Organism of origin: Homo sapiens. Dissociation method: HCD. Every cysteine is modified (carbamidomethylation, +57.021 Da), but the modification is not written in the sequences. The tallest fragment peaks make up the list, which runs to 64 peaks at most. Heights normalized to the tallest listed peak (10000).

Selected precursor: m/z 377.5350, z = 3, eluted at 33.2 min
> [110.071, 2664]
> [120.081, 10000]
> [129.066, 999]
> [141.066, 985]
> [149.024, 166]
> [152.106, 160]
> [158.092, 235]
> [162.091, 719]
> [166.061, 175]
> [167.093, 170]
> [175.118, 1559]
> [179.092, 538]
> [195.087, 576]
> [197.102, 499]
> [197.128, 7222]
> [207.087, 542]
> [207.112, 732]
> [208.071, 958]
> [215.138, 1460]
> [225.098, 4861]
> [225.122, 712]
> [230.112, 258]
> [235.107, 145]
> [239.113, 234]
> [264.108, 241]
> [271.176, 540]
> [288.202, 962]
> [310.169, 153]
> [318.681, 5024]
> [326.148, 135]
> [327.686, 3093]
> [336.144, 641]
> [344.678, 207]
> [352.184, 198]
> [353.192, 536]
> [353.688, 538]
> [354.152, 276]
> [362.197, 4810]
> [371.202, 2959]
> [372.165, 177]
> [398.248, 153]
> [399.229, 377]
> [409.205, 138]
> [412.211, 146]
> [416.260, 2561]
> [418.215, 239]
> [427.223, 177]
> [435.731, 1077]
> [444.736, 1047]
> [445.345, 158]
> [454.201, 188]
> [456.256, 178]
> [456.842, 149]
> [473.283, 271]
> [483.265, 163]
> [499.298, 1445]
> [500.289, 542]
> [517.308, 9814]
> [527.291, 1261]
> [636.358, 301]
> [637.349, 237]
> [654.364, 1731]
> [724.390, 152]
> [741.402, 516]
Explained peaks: 110.071 -> immonium H, 120.081 -> immonium F, 158.092 -> y1-NH3, 175.118 -> y1, 197.102 -> SH-CO internal, 207.087 -> SH-H2O internal, 207.112 -> FS-CO internal, 215.138 -> a2, 225.098 -> SH internal, 225.122 -> b2-H2O, 230.112 -> TQ internal, 235.107 -> FS internal, 239.113 -> HT internal, 271.176 -> y2-NH3, 288.202 -> y2, 318.681 -> y5-H2O 2+, 327.686 -> y5 2+, 354.152 -> FSH-H2O internal, 362.197 -> y6-H2O 2+, 371.202 -> y6 2+, 372.165 -> FSH internal, 398.248 -> y3-H2O, 399.229 -> y3-NH3, 416.260 -> y3, 435.731 -> y7-H2O 2+, 444.736 -> y7 2+, 454.201 -> SHTQ internal, 499.298 -> y4-H2O, 517.308 -> y4, 636.358 -> y5-H2O, 654.364 -> y5, 741.402 -> y6
Peptide candidates:
1. Q[Deamidated]LFSHTQLR (firm)
Mods: deamidation on Q1
Molecular formula: C50H79N15O15
Calculated mass: 1129.5880 Da
Error: -4.3 ppm
Matched intensity: 76%
Bonds covered: 7 of 8
Protein: Spindlin interactor and repressor of chromatin-binding protein (SPINDOC, Q9BUA3)
Residues: 277-285
Measured neutral mass: 1129.583 Da
Residues the ladder does not order: Q1-L2